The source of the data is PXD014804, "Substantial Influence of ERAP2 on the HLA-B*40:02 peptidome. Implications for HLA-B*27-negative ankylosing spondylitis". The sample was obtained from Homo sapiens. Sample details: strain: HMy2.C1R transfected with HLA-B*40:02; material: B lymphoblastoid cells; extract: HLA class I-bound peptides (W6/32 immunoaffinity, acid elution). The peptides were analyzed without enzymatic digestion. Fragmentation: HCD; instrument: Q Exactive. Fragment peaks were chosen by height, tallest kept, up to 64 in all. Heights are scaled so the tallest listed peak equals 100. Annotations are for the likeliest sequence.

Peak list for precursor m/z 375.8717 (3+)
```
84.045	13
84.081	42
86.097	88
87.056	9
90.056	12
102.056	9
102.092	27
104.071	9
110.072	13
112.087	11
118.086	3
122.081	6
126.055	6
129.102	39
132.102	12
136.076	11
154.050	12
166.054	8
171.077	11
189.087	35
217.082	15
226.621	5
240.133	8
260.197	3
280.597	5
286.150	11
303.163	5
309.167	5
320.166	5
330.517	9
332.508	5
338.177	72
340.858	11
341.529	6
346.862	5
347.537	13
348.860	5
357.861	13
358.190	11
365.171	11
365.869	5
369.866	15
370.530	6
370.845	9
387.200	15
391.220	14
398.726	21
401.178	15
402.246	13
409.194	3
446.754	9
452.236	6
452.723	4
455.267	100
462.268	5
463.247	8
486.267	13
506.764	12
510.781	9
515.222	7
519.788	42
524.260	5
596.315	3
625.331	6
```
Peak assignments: y1 +L 132.102, y4 +SRS 462.268, y5 +Y 625.331, y6^2 +R 391.220, y7^2 +K 455.267, y8^2 +E 519.788, y8^3 346.862, b2 +SE 217.082, y7-NH3^2 446.754, y8-H2O^2 510.781, a2 189.087, p-H2O^3 369.866, imm. E-H2O 84.045, imm. K-NH3 84.081, imm. L/I 86.097, imm. E 102.056, imm. R-NH3 112.087, imm. Y 136.076
Candidate: SEKRYSRSL
Estimated confidence: 0.99
Calculated monoisotopic mass: 1124.5938 Da | Cleavages seen: 6 of 8 | Protein match: Tubulin-folding cofactor B (TBCB, Q99426) | Organism: Homo sapiens | Measured neutral mass: 1124.593 Da